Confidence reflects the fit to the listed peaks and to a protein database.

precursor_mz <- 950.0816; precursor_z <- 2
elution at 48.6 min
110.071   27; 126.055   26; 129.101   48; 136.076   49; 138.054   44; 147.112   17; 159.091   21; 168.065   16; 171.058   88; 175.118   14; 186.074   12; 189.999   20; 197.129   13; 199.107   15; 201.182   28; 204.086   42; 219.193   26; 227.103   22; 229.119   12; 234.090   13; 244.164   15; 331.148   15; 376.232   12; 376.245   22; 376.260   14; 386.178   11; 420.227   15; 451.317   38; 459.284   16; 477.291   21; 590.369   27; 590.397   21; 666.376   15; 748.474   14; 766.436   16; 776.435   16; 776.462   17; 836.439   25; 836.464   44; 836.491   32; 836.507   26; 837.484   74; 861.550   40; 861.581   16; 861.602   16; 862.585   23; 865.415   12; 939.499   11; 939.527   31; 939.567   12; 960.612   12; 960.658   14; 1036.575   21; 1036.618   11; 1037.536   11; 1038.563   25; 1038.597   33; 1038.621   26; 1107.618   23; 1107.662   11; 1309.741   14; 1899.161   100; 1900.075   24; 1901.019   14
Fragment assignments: 451.317 y1 | 861.581 y5 | 960.658 y6 | 376.245 b1 | 477.291 b2 | 776.462 b4 | 939.527 b5 | 1038.597 b6 | 459.284 b2-H2O | 1899.161 prec | 136.076 imm. Y | 159.091 imm. W
Match: (itraq8)-ATLWYVPLSLK(itraq8)
Confidence in the match: firm, 99%
Modified residues: an iTRAQ 8-plex tag on the N-terminus and an iTRAQ 8-plex tag on K11 | Cleavages seen: 6 of 10 | Protein's organism: Felis catus | Measured neutral mass: 1898.149 Da | Stretches of unproven order: L3-W4, P7-L10

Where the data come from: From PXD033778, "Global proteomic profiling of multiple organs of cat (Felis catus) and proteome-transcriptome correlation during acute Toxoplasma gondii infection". The sample was prepared from Felis catus. The enzyme used for digestion was trypsin. The mass spectrometer used for acquisition was TripleTOF 5600.